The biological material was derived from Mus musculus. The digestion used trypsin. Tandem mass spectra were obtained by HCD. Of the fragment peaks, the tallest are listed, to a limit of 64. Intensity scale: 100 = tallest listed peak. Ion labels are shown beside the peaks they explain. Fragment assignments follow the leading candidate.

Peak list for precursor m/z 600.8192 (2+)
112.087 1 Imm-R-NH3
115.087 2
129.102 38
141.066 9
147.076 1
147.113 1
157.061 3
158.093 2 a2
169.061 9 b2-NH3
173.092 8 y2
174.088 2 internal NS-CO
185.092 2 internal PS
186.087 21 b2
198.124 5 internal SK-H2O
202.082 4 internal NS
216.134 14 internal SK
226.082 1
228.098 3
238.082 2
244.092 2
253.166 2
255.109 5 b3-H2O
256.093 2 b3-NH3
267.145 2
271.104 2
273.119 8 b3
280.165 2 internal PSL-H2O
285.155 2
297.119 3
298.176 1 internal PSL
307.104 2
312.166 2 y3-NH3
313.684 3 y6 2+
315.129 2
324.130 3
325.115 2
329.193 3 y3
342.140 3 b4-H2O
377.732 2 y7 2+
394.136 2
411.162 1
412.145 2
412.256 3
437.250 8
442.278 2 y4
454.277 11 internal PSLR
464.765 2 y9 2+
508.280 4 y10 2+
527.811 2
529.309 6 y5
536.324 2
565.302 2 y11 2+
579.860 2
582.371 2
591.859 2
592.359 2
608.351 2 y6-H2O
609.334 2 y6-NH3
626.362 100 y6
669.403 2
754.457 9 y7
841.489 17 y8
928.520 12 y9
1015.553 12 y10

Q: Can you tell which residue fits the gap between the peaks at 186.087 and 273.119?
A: Between the peaks lies a gap of 87.032, matching serine (S), for which the residue mass is 87.032.

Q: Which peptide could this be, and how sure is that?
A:
* ANSSSKPSLRPG (0.99)

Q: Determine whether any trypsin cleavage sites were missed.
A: Count: 0.

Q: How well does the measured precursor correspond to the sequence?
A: Error in ppm: -1.7 (calculated m/z 600.8202).